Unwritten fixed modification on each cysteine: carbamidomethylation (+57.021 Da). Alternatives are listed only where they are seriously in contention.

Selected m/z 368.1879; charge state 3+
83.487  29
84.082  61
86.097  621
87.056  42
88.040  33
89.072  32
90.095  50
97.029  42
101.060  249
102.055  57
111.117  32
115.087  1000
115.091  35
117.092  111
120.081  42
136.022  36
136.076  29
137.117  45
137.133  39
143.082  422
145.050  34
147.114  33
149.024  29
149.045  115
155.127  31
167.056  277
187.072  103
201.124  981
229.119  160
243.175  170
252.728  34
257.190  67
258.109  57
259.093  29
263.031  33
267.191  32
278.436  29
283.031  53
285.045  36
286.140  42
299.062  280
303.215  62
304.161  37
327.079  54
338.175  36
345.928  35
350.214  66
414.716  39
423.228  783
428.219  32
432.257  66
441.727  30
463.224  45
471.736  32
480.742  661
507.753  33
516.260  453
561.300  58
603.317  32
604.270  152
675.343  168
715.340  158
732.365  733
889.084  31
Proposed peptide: AADLGNEERK (99%)
Molecular formula: C44H75N15O18
Precursor error: +0.4 ppm
Intensity explained: 73%
Protein match: Small acidic protein (SMAP, O00193)
Order not shown by the fragments: none
Marked peaks:
* 147.114 = y1
* 303.215 = y2
* 432.257 = y3
* 561.300 = y4
* 675.343 = y5
* 338.175 = y5 2+
* 732.365 = y6
* 423.228 = y7 2+
* 480.742 = y8 2+
* 516.260 = y9 2+
* 143.082 = b2
* 258.109 = b3
* 428.219 = b5
* 715.340 = y6-NH3
* 414.716 = y7-NH3 2+
* 471.736 = y8-H2O 2+
* 115.087 = a2
* 187.072 = internal AD
* 201.124 = internal DL-CO
* 229.119 = internal DL
* 259.093 = internal EE
* 286.140 = internal DLG
* 84.082 = K-NH3 immonium
* 86.097 = L/I immonium
* 87.056 = N immonium
* 88.040 = D immonium
* 102.055 = E immonium

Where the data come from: The sample analysed here came from Homo sapiens. The study maps ATR-dependent phosphorylation in human cells under replication stress induced by hydroxyurea. U2OS cells were SILAC-labelled and treated with hydroxyurea with or without the ATR inhibitor VE-821 for 2 h. Phosphopeptides were quantified in two biological experiments. Recorded for this sample: strain: U2OS; material: cells; time: 2 h; extract: TiO2 phosphopeptide enrichment; method: SILAC; Q Exactive; fraction: TiO2 round 2, SCX fraction 03. Peptides were fragmented with HCD.